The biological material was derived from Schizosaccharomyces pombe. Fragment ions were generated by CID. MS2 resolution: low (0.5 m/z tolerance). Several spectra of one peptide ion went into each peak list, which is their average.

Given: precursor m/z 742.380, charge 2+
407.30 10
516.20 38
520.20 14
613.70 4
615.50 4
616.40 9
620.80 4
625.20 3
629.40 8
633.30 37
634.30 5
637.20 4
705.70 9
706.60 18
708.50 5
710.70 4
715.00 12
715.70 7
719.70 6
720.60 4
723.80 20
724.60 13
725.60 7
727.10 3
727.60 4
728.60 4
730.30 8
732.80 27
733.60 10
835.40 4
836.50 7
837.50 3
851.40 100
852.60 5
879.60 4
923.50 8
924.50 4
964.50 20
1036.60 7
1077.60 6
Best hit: NEYLIPSM[Oxidation]M[Oxidation]ILK (confidence 99%)
Bond coverage: 5 of 11; Source protein: Probable DNA-directed RNA polymerase I subunit RPA2 (rpa2, Q9P7X8)
Peak annotations:
ion	m/z
b3+	407.30
b4+ or y4+	520.20
b5-NH3+	616.40
y10++	620.80
b5+	633.30
b5+ 13C	634.30
b6+	730.30
y7+	851.40
y7+ 13C	852.60
y8+	964.50
y9+	1077.60